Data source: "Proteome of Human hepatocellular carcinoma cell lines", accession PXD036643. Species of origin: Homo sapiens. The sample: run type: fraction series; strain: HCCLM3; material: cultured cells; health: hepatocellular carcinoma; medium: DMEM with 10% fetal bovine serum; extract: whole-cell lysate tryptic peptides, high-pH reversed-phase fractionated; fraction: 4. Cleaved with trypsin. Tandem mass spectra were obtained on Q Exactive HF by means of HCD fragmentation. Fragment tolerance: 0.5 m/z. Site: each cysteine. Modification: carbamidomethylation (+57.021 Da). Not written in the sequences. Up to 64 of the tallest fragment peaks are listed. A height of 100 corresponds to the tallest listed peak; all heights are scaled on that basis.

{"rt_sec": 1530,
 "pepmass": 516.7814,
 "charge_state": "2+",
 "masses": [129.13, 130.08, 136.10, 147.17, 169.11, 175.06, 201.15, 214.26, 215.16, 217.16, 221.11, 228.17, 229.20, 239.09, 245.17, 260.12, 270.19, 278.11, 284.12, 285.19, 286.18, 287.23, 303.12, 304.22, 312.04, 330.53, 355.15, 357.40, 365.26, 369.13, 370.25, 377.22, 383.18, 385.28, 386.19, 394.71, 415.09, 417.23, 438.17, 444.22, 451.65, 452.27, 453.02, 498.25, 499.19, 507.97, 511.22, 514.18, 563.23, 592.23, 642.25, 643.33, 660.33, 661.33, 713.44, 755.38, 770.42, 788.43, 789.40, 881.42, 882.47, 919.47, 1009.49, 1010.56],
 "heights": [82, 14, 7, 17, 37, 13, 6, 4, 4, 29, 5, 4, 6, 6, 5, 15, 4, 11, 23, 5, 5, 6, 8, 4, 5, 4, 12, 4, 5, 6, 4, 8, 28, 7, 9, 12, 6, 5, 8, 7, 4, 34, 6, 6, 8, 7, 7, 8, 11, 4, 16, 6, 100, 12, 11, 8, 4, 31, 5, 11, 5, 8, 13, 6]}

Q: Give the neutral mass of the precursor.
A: 1031.548 Da. Working: subtract the proton mass 1.00728 from the m/z, then multiply by 2.

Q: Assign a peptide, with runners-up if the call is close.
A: LMKPGEVMK (confident)

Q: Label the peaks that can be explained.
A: y6 = 660.33 | y1-H2O = 129.13 | b4-H2O = 452.27 | y7 = 788.43 | a2 = 217.16 | y1 = 147.17 | y6-H2O = 642.25 | y2-H2O = 260.12 | y7(2+) = 394.71 | b3-H2O = 355.15 | y6 M+1 = 661.33 | y5 = 563.23 | y2 = 278.11 | y8 = 919.47 | y3 = 377.22 | b7 = 755.38 | b2 = 245.17 | y7 M+1 = 789.40 | y7-H2O = 770.42